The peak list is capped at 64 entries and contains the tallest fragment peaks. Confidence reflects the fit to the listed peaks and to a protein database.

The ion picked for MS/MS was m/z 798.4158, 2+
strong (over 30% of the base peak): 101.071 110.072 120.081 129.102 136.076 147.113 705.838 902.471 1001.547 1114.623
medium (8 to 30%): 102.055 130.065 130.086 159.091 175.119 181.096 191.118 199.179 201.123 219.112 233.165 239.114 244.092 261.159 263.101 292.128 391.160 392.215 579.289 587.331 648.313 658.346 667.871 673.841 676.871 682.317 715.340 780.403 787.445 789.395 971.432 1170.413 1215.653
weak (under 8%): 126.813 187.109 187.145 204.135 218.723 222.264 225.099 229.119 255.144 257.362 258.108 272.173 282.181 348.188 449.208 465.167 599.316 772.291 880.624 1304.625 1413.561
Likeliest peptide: QDHTIVDTVLMAPR
Estimated confidence: 0.99
Modified residues: none
Chemical formula: C68H114N20O22S
Precursor mass error: +2.1 ppm
Protein: Integrin beta-4 (ITGB4, P16144)
Location: 879-892
Assigned peaks:
101.071,a1
110.072,imm(H)
175.119,y1
244.092,b2
255.144,y2-NH3
272.173,y2
465.167,b4-NH3
587.331,y5
667.871,y12-H2O++
676.871,y12++
787.445,y7
789.395,parent-H2O++
902.471,y8
1001.547,y9
1114.623,y10
1215.653,y11

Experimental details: The origin of the sample is Homo sapiens. Recorded for this sample: material: tumor tissue; clinical group: adamantinomatous craniopharyngioma. Digestion enzyme: trypsin. Mass spectrometer: Q Exactive Plus. Fragmentation method: HCD.